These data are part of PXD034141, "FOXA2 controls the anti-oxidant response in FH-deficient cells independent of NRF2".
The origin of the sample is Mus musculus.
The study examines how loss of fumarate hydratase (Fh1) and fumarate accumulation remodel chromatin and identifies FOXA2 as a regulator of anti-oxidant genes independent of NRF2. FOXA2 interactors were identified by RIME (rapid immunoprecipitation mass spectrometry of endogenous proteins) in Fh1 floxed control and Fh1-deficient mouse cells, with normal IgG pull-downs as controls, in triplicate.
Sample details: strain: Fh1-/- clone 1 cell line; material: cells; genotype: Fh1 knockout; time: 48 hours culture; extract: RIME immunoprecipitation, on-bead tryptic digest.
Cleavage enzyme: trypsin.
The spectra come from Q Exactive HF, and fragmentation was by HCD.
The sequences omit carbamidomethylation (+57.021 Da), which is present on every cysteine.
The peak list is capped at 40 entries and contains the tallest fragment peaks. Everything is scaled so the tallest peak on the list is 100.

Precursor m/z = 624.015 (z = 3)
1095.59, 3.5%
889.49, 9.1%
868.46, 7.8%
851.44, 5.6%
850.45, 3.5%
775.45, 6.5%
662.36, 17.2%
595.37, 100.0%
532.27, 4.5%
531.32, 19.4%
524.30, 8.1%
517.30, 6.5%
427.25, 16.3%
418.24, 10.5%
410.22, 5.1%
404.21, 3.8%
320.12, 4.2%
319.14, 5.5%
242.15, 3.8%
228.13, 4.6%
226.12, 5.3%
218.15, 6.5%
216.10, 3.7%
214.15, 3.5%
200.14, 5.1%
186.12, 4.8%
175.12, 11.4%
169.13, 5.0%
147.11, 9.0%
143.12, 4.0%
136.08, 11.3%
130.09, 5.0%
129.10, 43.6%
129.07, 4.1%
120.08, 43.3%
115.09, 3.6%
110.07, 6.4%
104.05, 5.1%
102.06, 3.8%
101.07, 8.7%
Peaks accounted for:
| m/z | ion |
|---|---|
| 175.12 | y1 |
| 418.24 | y4 |
| 531.32 | y5 |
| 662.36 | y6 |
| 775.45 | y7 |
| 889.49 | y8 |
| 242.15 | b2 |
| 868.46 | b9 |
| 1095.59 | b11 |
| 850.45 | b9-H2O |
| 851.44 | b9-NH3 |
| 101.07 | a1 |
| 214.15 | a2 |
| 104.05 | immonium M |
Top hit: QISRPSAAGINLMIGSVR
Estimated confidence: very likely
Molecular formula: C79H140N26O24S | Monoisotopic mass: 1869.0255 Da | Bond coverage: 8 of 17 | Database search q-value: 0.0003 | Protein's organism: Mus musculus | Observed mass: 1869.023 Da